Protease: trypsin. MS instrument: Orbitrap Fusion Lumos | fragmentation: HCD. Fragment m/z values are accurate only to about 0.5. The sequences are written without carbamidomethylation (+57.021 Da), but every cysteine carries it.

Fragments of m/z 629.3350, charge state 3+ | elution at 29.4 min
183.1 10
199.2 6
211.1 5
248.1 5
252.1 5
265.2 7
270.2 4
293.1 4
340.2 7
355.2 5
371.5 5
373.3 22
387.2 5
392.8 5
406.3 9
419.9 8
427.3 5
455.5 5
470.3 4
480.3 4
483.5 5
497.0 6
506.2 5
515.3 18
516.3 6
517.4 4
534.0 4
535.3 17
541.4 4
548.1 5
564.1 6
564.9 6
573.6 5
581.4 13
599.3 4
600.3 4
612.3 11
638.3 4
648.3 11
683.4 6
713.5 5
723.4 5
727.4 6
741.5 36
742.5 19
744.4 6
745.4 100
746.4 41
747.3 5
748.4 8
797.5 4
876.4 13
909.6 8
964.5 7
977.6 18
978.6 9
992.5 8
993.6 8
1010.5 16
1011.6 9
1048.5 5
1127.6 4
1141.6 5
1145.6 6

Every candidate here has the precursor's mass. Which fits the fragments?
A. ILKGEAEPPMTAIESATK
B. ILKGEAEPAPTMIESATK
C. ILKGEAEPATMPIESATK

C = ILKGEAEPATMPIESATK. The counts of b and y ions that match are 14 for A, 16 for B and 22 for C.

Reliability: 99%
Labelled peaks:
248.1: y2
406.3: y4
535.3: y5
648.3: y6
745.4: y7
373.3: y7 2+
876.4: y8
977.6: y9
1048.5: y10
1145.6: y11
355.2: b3
541.4: b5
612.3: b6
741.5: b7
909.6: b9
455.5: b9 2+
1010.5: b10
1141.6: b11
727.4: y7-H2O
1127.6: y11-H2O
723.4: b7-H2O
992.5: b10-H2O
199.2: a2
713.5: a7
742.5: b7 iso1
746.4: y7 iso1
978.6: y9 iso1
1011.6: b10 iso1